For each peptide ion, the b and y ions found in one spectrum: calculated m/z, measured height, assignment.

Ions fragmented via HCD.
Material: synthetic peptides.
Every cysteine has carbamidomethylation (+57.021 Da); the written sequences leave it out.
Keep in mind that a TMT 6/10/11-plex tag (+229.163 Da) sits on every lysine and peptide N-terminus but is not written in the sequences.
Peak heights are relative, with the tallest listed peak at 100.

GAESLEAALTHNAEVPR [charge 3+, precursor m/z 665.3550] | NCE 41
175.119	27	y1
272.172	50	y2
287.192	6	b1
358.229	15	b2
371.240	40	y3
411.714	22	y7 2+
462.238	4	y8 2+
487.271	44	b3
500.283	13	y4
571.320	34	y5
574.303	100	b4
655.351	1	b11 2+
685.363	60	y6
687.387	71	b5
712.373	3	b12 2+
747.891	1	b13 2+
816.430	74	b6
822.422	30	y7
887.467	46	b7
923.469	27	y8
958.504	32	b8
1036.553	9	y9
1071.588	6	b9
1107.591	6	y10
1172.636	3	b10
1178.628	5	y11
1307.670	2	y12

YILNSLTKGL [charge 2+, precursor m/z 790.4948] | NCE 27
393.234	51	b1
506.318	45	b2
546.381	14	y3
619.402	32	b3
647.429	21	y4
696.437	100	b8 2+
724.948	34	b9 2+
733.445	21	b4
760.513	13	y5
820.477	13	b5
847.545	16	y6
933.561	11	b6
961.588	27	y7
1034.608	6	b7
1074.672	27	y8
1187.756	24	y9

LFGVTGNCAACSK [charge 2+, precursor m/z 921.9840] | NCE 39
343.254	100	b1
376.276	47	y1
463.308	40	y2
490.323	36	b2
547.344	71	b3
623.338	47	y3
646.413	47	b4
694.376	33	y4
747.460	15	b5
765.413	19	y5
804.482	8	b6
918.525	15	b7
925.443	15	y6
1039.486	7	y7
1078.555	11	b8
1096.508	17	y8
1149.592	9	b9
1197.555	23	y9
1220.630	5	b10
1296.624	6	y10
1353.645	12	y11
1500.714	10	y12

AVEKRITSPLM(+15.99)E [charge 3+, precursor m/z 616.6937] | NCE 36
148.060	47	y1
295.096	63	y2
301.207	25	b1
400.276	12	b2
443.792	12	b4 2+
505.233	14	y4
521.842	22	b5 2+
529.318	36	b3
628.908	27	b7 2+
660.381	12	y9 2+
672.424	36	b8 2+
720.951	22	b9 2+
777.493	100	b10 2+
851.010	7	b11 2+

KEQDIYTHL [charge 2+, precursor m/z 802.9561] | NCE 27
269.161	52	y2
370.208	24	y3
480.282	8	b4 2+
533.272	12	y4
536.824	5	b5 2+
587.428	4	b1
618.355	16	b6 2+
646.356	24	y5
668.879	47	b7 2+
716.471	7	b2
737.409	100	b8 2+
761.383	2	y6
844.529	3	b3
959.556	28	b4
1072.640	13	b5
1235.704	17	b6
1336.751	22	b7

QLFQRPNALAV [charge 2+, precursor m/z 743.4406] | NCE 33
118.086	3	y1
189.123	9	y2
302.207	2	y3
358.229	63	b1
451.774	29	b5 2+
471.313	31	b2
500.301	3	b6 2+
557.322	16	b7 2+
584.340	55	y6
592.841	35	b8 2+
618.381	23	b3
649.383	100	b9 2+
684.901	99	b10 2+
740.441	9	y7
746.440	20	b4
868.500	11	y8
902.541	10	b5
1015.568	26	y9
1128.652	35	y10
1297.758	2	b9

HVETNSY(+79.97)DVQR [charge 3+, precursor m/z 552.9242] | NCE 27
175.119	34	y1
233.652	13	b2 2+
298.174	96	b3 2+
303.178	16	y2
348.698	73	b4 2+
367.229	64	b1
402.246	38	y3
405.719	68	b5 2+
424.171	63	y6 2+
449.235	32	b6 2+
466.298	42	b2
481.192	28	y7 2+
517.273	42	y4
531.716	33	y8 2+
595.340	90	b3
628.263	39	b8 2+
696.388	32	b4
760.303	61	y5
810.431	27	b5
847.335	100	y6
961.378	37	y7
1062.425	32	y8

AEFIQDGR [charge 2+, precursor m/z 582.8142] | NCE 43
175.119	13	y1
232.140	100	y2
301.207	12	b1
347.167	3	y3
430.250	29	b2
475.226	2	y4
577.318	25	b3
588.310	2	y5
690.402	7	b4
735.378	3	y6
818.461	2	b5
864.421	2	y7
933.488	3	b6

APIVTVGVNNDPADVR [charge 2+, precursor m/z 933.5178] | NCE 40
175.119	25	y1
274.187	100	y2
301.207	35	b1
389.214	2	y3
398.260	9	b2
511.344	15	b3
557.304	63	y5
610.413	12	b4
711.460	9	b5
810.529	2	b6
867.550	5	b7
1056.507	2	y10
1256.623	1	y12
1565.828	1	y15

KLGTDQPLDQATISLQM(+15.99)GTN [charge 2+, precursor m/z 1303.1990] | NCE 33
133.061	5	y1
234.108	6	y2
291.130	3	y3
438.165	29	y4
566.224	27	y5
587.428	29	b1
679.308	10	y6
700.512	17	b2
757.534	7	b3
766.340	14	y7
777.948	37	b10 2+
813.467	58	b11 2+
858.581	6	b4
863.991	58	b12 2+
879.424	4	y8
920.533	24	b13 2+
964.049	34	b14 2+
973.608	100	b5
980.472	3	y9
1020.591	9	b15 2+
1084.620	23	b16 2+
1101.667	57	b6
1158.138	4	b17 2+
1186.648	4	b18 2+
1198.720	3	b7
1237.172	3	b19 2+
1311.804	16	b8
1426.831	39	b9
1554.889	8	b10
1625.926	9	b11
1726.974	7	b12
1840.058	6	b13
1927.090	2	b14